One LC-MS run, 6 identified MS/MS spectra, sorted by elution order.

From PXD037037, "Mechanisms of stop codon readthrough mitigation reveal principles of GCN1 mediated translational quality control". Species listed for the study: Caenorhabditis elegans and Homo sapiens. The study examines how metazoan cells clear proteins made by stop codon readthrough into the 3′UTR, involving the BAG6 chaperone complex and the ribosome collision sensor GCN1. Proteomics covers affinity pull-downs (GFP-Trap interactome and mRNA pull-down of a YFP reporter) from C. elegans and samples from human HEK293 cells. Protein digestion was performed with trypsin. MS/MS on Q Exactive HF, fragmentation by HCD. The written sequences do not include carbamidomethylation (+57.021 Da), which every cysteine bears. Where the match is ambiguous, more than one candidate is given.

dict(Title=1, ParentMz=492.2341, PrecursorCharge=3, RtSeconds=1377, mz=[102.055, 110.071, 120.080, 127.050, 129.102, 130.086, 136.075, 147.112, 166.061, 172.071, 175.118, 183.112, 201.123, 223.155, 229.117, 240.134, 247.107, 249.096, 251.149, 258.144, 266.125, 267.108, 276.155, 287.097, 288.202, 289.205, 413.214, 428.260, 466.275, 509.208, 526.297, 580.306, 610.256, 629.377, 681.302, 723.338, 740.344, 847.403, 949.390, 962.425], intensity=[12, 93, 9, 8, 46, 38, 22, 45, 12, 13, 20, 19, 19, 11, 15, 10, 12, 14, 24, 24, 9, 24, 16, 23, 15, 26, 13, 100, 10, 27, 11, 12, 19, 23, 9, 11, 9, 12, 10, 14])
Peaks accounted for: y1 = 147.112, y2 = 276.155, y3 = 413.214, y6 = 847.403, y7 = 962.425, y11^2 = 681.302, b2 = 229.117, y1-H2O = 129.102, y1-NH3 = 130.086, a2 = 201.123, a3 = 258.144, internal-DGN = 287.097, immonium E = 102.055, immonium H = 110.071, immonium Y = 136.075
Proposed sequence: IDGNLDYRDHEK, 99%

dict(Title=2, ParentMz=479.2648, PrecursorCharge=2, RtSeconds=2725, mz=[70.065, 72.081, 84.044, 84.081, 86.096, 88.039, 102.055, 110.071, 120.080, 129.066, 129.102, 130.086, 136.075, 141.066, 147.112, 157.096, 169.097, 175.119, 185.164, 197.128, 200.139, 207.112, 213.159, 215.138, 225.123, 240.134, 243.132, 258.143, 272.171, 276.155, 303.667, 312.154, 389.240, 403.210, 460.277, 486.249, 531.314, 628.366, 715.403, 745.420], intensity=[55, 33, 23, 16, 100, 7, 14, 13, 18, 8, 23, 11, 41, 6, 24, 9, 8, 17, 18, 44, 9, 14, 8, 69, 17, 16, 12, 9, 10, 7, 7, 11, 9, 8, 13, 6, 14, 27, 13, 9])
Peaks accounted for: y1 = 147.112, y2 = 276.155, y3 = 389.240, y4 = 460.277, y5 = 531.314, y6 = 628.366, y7 = 715.403, b2 = 243.132, y1-H2O = 129.102, y1-NH3 = 130.086, y2-H2O = 258.143, b2-H2O = 225.123, b3-H2O = 312.154, a1 = 102.055, a2 = 215.138, internal-PA = 169.097, internal-PAA = 240.134, immonium P = 70.065, immonium E-H2O = 84.044, immonium K-NH3 = 84.081, immonium L/I = 86.096
Proposed sequence: ELSPAALEK, 99%

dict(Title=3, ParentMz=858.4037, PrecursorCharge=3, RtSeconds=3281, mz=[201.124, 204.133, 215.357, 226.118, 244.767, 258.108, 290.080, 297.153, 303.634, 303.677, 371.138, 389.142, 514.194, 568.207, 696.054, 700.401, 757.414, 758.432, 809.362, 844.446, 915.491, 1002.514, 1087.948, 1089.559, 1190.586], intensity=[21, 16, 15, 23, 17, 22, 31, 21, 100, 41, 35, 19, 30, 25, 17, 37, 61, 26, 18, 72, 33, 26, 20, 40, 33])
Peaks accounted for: y7 = 700.401, y8 = 757.414, y9 = 844.446, y10 = 915.491, y11 = 1002.514, y12 = 1089.559, y13 = 1190.586, b2 = 290.080, b3 = 389.142, b9^2 = 514.194, y2-NH3 = 201.124, b3-H2O = 371.138, internal-GPA = 226.118, internal-PAQ = 297.153
Proposed sequence: ECVAPHM[Oxidation]ADIGSVTSSASGPAQSVAK, 90%

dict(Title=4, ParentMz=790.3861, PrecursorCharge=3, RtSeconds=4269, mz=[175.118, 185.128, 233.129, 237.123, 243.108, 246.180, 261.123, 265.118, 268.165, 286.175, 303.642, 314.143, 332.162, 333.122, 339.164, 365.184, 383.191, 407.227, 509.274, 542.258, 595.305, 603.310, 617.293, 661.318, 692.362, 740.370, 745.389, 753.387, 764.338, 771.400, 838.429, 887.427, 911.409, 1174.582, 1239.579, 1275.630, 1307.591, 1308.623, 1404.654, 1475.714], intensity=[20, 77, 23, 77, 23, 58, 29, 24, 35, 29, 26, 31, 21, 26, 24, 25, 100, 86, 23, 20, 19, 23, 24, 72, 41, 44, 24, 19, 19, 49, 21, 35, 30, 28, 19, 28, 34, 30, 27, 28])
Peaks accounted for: y2 = 246.180, y5 = 603.310, y6 = 740.370, y7 = 887.427, y10 = 1174.582, y11 = 1275.630, y12 = 1404.654, y13 = 1475.714, b2 = 185.128, b3 = 286.175, b3-H2O = 268.165, b6-NH3 = 617.293, internal-AM[Oxidation]L = 332.162, internal-NAM[Oxidation] = 333.122
Proposed sequence: AITYNAM[Oxidation]LAETSTVFHQNDVK, 99%

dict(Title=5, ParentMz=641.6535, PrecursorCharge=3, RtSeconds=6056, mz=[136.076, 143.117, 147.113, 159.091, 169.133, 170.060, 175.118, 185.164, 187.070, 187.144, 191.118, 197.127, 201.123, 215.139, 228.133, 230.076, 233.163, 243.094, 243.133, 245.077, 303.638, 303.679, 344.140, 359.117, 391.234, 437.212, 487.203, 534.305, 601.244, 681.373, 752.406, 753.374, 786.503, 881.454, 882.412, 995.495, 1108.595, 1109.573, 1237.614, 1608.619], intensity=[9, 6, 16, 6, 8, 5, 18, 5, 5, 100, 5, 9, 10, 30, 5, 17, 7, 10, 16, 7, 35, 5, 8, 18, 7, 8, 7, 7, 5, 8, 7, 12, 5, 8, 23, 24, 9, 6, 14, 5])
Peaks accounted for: y1 = 175.118, y3 = 437.212, y6 = 753.374, y7 = 882.412, y8 = 995.495, y10 = 1237.614, b2 = 215.139, b2-H2O = 197.127, a2 = 187.144, internal-EG = 187.070, internal-LN = 228.133, internal-ND = 230.076, internal-EL = 243.133, internal-DE = 245.077, internal-NDE = 359.117, internal-DELE = 487.203
Proposed sequence: TLNDELEIIEGMKFDR, 85% or TLNDELELIEGMKFDR, 15%
These differ only by I and L, which have the same mass.

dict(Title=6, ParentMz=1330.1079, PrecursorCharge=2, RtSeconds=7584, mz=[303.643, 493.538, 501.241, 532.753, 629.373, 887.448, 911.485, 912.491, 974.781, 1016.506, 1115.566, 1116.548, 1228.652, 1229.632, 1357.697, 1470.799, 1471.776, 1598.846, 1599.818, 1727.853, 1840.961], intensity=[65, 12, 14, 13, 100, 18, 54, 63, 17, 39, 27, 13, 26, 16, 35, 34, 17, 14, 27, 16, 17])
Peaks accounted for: y5 = 629.373, y7 = 887.448, y8 = 1016.506, y9 = 1115.566, y10 = 1228.652, y11 = 1357.697, y12 = 1470.799, y13 = 1599.818
Proposed sequence: VDDEEDEDLEIELVEEEPPFLR, 90%